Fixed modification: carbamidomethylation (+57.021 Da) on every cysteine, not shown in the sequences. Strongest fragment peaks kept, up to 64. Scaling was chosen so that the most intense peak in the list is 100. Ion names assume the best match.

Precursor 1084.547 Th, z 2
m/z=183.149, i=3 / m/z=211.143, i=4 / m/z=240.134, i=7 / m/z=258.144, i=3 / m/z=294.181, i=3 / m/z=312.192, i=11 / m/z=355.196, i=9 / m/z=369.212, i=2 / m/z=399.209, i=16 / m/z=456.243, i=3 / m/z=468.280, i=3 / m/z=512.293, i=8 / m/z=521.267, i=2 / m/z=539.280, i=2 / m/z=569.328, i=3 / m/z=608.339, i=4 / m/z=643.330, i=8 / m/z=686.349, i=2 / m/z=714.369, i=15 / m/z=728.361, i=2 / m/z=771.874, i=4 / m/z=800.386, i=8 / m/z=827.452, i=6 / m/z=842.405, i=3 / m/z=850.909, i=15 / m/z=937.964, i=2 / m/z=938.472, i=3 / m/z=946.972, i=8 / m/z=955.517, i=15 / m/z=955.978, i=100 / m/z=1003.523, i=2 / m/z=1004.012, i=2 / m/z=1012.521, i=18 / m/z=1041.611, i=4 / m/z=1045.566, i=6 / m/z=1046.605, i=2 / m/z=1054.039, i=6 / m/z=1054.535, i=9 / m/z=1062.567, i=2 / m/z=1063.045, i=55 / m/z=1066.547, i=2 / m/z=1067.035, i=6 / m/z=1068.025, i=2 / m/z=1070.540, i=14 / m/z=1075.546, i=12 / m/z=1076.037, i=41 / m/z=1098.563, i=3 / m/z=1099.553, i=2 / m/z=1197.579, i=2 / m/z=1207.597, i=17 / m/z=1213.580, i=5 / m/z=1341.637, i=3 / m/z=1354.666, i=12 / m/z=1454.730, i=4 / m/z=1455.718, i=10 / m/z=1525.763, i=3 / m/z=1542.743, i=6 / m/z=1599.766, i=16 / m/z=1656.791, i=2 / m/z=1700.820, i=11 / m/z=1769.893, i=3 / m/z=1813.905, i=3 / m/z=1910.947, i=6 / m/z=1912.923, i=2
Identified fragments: 399.209: y3 +SHR, 512.293: y4 +L, 643.330: y5 +M, 714.369: y6 +A, 827.452: y7 +I, 955.517: y8 +Q, 1070.540: y9 +D, 1207.597: y10 +H, 1354.666: y11 +F, 1455.718: y12 +T, 728.361: y12^2, 1542.743: y13 +S, 771.874: y13^2, 1599.766: y14 +G, 800.386: y14^2, 1700.820: y15 +T, 850.909: y15^2, 1813.905: y16 +L, 1910.947: y17 +P, 955.978: y17^2, 1012.521: y18^2 +L, 258.144: b2 +[+43.0058]-TL, 355.196: b3 +P, 468.280: b4 +L, 569.328: b5 +T, 1098.563: b10, 1213.580: b11 +D, 1341.637: b12 +Q, 1454.730: b13 +I, 1525.763: b14 +A, 1656.791: b15 +M, 1769.893: b16 +L, 842.405: y15-NH3^2, 946.972: y17-H2O^2, 1003.523: y18-H2O^2, 1004.012: y18-NH3^2, 240.134: b2-H2O, 608.339: b6-H2O, 1075.546: precursor-H2O^2, 1076.037: precursor-NH3^2, 183.149: internal LP-CO, 211.143: internal LP, 294.181: internal PLT-H2O, 312.192: internal PLT, 369.212: internal PLTG, 456.243: internal PLTGS
Possible peptides:
- [+43.0058]-TLPLTGSTFHDQIAMLSHR - 99%
Protein match: Double-stranded RNA-specific adenosine deaminase (ADAR, P55265) | Residues: 832-850 | Order not shown by the fragments: S17-R19

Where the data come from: Sample from Homo sapiens. Conditions of this sample: strain: BT-474; material: cultured breast cancer cells; extract: full proteome, hydrophilic strong anion exchange fractionation; fraction: 5. Digestion: trypsin. MS/MS fragmentation: HCD.